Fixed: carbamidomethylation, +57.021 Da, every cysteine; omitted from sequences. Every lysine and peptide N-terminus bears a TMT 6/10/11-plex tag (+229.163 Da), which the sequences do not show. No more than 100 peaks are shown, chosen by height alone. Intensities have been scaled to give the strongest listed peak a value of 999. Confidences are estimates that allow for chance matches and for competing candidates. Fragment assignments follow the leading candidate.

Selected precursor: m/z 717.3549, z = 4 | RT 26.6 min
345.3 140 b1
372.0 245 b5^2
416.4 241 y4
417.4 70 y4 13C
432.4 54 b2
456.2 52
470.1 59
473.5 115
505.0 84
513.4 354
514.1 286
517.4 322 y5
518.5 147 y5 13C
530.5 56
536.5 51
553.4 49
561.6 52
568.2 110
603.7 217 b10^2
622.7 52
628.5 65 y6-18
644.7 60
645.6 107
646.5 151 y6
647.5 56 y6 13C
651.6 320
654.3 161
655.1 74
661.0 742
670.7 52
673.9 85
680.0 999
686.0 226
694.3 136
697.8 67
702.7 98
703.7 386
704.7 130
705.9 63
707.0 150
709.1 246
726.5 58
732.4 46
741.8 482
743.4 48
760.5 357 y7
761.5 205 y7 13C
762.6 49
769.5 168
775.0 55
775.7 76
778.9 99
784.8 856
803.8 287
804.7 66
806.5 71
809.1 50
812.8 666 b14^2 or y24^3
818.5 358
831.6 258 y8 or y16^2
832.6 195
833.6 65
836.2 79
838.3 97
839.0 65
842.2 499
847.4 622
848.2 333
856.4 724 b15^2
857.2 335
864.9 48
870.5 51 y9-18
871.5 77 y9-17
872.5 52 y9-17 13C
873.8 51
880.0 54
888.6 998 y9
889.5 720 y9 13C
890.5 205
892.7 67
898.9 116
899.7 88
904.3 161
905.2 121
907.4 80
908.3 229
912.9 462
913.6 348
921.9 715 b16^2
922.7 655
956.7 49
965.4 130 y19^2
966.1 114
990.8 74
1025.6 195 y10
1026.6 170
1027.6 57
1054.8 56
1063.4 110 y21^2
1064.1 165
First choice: DSPGRPVPVATETSSMHGANETPSGR
Estimated confidence: very high, 99%
Other candidates: nothing close
Molecular formula: C115[13C]4H193N36[15N]O43S; Calculated mass: 2865.3878 Da; Precursor mass error: +0.9 ppm; Cleavages seen: 12 of 25; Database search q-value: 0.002; Organism: Homo sapiens; Observed mass: 2865.390 Da; Order not fixed by the main ion series: P3-R5, P6-V7, P8-A10, T11-S15, G18-A19, P23-R26

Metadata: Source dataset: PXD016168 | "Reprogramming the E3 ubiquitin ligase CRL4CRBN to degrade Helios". In terms of species, the sample is from Homo sapiens. Sample conditions: run type: fraction series; strain: Jurkat; material: cells; health: T-cell acute lymphoblastic leukemia cell line; time: 4 hours; tmt channels: vehicle (DMSO) x3, ALV1 1 µM, ALV2 1 µM; fraction: 12. The protease here was trypsin. Fragmentation by CID; spectra measured on Orbitrap Fusion Lumos. The fragment scans are low resolution (about ±0.5 m/z).